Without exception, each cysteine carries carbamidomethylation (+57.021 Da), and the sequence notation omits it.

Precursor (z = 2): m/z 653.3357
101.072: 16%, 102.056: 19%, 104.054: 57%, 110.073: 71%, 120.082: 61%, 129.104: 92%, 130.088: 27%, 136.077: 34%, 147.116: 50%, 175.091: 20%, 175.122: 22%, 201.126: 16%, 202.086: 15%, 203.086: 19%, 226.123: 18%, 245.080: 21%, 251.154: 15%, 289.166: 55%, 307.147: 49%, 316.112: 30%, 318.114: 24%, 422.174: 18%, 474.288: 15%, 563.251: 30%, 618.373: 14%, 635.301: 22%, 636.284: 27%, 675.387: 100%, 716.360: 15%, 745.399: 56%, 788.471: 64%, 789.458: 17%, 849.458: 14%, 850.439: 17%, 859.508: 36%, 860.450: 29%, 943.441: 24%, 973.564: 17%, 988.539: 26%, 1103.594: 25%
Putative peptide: MADEALGSGLVSR, probability 99%
Molecular formula: C53H92N16O20S | Intensity explained: 34% | Backbone bonds with an ion: 7 of 12 | From protein: Delta(3,5)-Delta(2,4)-dienoyl-CoA isomerase, mitochondrial (ECH1, Q13011) | Observed mass: 1304.657 Da | Residues whose order the peaks leave open: M1-A2, S8-S12
Fragment ions: 102.056 = E immonium; 104.054 = M immonium; 175.091 = a2; 175.122 = y1; 202.086 = int. GSG; 203.086 = b2; 318.114 = b3; 618.373 = y6; 675.387 = y7; 788.471 = y8; 859.508 = y9; 988.539 = y10; 1103.594 = y11

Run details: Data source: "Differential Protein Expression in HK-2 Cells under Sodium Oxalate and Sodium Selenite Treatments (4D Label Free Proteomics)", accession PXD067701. The sample derives from Homo sapiens. Recorded for this sample: strain: HK-2; material: cells. The protease used was trypsin. Fragmentation by HCD; spectra measured on Q Exactive.